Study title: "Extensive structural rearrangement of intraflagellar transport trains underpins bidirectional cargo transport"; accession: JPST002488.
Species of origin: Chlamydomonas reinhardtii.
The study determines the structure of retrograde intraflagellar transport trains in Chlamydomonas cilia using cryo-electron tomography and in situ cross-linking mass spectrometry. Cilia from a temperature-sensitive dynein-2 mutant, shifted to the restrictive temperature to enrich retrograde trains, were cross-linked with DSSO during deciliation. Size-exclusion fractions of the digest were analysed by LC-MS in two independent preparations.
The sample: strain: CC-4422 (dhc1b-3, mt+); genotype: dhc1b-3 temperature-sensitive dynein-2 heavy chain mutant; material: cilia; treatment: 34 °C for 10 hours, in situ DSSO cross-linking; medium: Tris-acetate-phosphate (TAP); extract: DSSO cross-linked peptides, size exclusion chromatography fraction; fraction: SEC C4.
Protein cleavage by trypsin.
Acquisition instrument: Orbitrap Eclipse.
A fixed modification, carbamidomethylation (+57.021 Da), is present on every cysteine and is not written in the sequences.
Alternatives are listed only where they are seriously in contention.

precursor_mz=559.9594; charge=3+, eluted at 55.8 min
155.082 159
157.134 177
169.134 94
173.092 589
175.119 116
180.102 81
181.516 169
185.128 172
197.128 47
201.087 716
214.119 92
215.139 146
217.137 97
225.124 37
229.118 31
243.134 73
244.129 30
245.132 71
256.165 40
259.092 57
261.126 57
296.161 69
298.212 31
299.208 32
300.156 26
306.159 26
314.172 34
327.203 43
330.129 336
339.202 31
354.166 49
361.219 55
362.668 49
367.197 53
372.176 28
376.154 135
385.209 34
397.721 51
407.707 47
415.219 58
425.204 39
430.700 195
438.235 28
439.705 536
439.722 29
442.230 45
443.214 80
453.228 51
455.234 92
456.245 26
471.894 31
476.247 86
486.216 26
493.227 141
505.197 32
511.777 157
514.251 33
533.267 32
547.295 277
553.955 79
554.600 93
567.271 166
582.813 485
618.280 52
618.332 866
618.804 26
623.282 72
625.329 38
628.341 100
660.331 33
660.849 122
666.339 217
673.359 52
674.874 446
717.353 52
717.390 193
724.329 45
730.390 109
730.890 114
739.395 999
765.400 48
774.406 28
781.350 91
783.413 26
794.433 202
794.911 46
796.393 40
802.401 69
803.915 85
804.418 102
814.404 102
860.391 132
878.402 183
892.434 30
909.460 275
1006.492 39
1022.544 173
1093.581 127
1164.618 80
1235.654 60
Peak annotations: y1 +R (175.119) | y2 +M (306.159) | y3 +F (453.228) | y4 +N (567.271) | y5 +V (666.339) | y6 +K (794.433) | y6(2+) (397.721) | y7 +D (909.460) | y7(2+) (455.234) | y8 +L (1022.544) | y8(2+) (511.777) | y9 +A (1093.581) | y9(2+) (547.295) | y10 +A (1164.618) | y10(2+) (582.813) | y11 +A (1235.654) | y11(2+) (618.332) | y12(2+) +I (674.874) | y13(2+) +E (739.395) | y14(2+) +E (803.915) | b2 +AE (201.087) | b3 +E (330.129) | b4 +I (443.214) | b5 +A (514.251) | y7-NH3 (892.434) | y13-H2O(2+) (730.390) | y14-H2O(2+) (794.911) | b4-H2O (425.204) | a2 (173.092) | a4 (415.219) | parent-H2O(3+) (553.955) | IA-CO internal (157.134) | IA internal (185.128) | VN internal (214.119) | EI-CO internal (215.139) | EI-H2O internal (225.124) | LD internal (229.118) | EI internal (243.134) | DK internal (244.129) | IAA internal (256.165) | EE internal (259.092) | EIA-H2O internal (296.161) | ALD internal (300.156) | EIA internal (314.172) | IAAA internal (327.203) | EEI-H2O internal (354.166) | EEI internal (372.176) | EIAA internal (385.209) | y13-H2O(2+) 13C (730.890) | y14(2+) 13C (804.418)
Peptide: AEEIAAALDKVNFMR (confident, 99%)
PTMs: none | Formula: C73H120N20O23S | Mass error: +0.5 ppm | Explained intensity: 68% | Bond coverage: 14 of 14 | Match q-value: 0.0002 | Species: Chlamydomonas reinhardtii | Precursor neutral mass: 1676.856 Da | Stretches of unproven order: none